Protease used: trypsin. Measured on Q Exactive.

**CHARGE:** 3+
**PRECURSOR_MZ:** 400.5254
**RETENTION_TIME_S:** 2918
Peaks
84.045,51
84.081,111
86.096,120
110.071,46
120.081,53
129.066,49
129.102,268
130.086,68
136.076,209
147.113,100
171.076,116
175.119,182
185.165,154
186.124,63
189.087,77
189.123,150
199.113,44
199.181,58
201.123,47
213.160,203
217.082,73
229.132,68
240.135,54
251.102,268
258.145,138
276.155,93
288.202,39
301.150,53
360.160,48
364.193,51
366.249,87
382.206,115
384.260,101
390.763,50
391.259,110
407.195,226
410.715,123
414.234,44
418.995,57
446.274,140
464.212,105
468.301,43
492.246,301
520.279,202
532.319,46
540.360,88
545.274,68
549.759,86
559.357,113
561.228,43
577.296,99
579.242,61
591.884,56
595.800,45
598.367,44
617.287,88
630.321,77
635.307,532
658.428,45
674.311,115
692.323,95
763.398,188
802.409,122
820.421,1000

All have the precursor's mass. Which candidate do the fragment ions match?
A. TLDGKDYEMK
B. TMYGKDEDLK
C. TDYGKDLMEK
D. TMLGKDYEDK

Answer: C

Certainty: near certain
Fragment matches: y7+ = 820.421; y5+ = 635.307; y8++ = 492.246; y1-H2O+ = 129.102; y3+ = 407.195; imm. Y = 136.076; y4+ = 520.279; y6+ = 763.398; y2-H2O+ = 258.145; y7++ = 410.715; y7-H2O+ = 802.409; imm. L/I = 86.096; y6++ = 382.206; imm. K-NH3 = 84.081; int DYGK = 464.212; y1+ = 147.113; y2+ = 276.155; y9++ = 549.759; a2+ = 189.087; b2+ = 217.082; y1-NH3+ = 130.086; int GK = 186.124; int GKD = 301.150; imm. E-H2O = 84.045; int DLM = 360.160; int GKDL = 414.234